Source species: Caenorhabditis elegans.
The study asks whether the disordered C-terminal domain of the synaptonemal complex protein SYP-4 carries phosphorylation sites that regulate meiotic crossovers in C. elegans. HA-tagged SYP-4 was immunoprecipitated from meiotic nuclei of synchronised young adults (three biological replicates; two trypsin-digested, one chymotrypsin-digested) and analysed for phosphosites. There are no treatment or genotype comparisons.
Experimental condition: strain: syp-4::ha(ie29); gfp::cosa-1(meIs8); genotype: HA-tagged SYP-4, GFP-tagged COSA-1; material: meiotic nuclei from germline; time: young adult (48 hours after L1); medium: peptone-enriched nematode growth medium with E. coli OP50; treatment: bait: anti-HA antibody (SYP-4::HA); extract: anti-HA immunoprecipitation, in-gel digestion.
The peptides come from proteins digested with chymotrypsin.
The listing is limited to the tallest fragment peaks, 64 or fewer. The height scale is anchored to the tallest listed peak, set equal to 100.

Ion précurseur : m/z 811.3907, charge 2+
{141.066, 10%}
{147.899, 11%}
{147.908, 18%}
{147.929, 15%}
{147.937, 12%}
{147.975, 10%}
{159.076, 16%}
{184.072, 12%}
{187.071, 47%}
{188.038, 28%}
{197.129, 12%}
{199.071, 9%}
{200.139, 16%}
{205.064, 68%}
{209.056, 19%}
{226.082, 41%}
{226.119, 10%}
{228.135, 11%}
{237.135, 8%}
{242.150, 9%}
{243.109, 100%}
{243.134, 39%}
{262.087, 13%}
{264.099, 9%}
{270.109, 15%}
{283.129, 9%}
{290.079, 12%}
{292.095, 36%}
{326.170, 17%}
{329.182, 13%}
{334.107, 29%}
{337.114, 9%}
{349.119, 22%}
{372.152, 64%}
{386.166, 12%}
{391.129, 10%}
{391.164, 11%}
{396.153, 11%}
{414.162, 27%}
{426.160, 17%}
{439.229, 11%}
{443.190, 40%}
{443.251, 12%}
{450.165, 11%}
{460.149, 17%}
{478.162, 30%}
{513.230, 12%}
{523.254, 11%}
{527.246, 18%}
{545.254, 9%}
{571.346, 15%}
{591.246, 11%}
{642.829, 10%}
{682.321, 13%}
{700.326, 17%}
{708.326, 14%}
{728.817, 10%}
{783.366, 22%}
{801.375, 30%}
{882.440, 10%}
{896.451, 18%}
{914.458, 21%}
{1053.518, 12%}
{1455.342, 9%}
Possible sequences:
1. NQEAKETIVSGM[+15.9949]GEL | very likely
Theoretical neutral mass: 1620.7665 Da
Precursor mass error: +0.2 ppm
Matched intensity: 49%
Backbone bonds with an ion: 6 of 14
Source protein: Elongation factor G, mitochondrial (gfm-1, Q9XV52)
Residues: 482-496
Order taken from the database: N1-Q2, K5-E6, V9-L15
Assigned peaks: 708.326 -> y7 | 243.109 -> b2 | 372.152 -> b3 | 443.190 -> b4 | 700.326 -> b6 | 801.375 -> b7 | 914.458 -> b8 | 243.134 -> y2-H2O | 545.254 -> y6-CH4SO | 591.246 -> y6-H2O | 226.082 -> b2-NH3 | 426.160 -> b4-NH3 | 682.321 -> b6-H2O | 783.366 -> b7-H2O | 896.451 -> b8-H2O | 262.087 -> internal GM[+15.9949]G | 292.095 -> internal SGM[+15.9949] | 329.182 -> internal EAK | 334.107 -> internal M[+15.9949]GE | 349.119 -> internal SGM[+15.9949]G | 391.129 -> internal GM[+15.9949]GE | 391.164 -> internal VSGM[+15.9949] | 443.251 -> internal ETIV